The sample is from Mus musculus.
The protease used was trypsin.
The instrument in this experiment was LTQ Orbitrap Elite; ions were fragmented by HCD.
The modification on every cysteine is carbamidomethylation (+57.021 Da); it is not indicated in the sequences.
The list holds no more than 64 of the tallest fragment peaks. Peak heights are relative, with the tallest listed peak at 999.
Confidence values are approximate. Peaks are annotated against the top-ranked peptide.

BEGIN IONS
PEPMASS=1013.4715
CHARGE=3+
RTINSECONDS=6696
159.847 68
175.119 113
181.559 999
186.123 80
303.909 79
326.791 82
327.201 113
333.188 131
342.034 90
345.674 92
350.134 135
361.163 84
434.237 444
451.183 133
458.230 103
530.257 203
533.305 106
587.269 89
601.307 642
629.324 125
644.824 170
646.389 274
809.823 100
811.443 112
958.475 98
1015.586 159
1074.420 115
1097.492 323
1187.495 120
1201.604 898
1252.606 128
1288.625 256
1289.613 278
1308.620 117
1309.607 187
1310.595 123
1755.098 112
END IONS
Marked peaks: 175.12 (y1+ +R), 333.19 (y3+ +AS), 434.24 (y4+ +T), 533.31 (y5+ +V), 646.39 (y6+ +L), 1201.60 (y11+), 601.31 (y11++), 1288.63 (y12+ +S), 644.82 (y12++), 458.23 (b4+), 587.27 (b5+ +E), 1074.42 (b9+), 1187.50 (b10+ +I), 350.13 (SFD internal), 451.18 (TSFD internal)
Leading candidate: SLEQEDQEDITSFDLSPDDEVLVTASR, 0.90
Mods: none; Molecular formula: C127H200N32O54; Monoisotopic mass: 3037.3888 Da; Measured neutral mass: 3037.393 Da; Stretches of unproven order: S1-Q4, D6-D9, T11-L15, P17-V21, A25-S26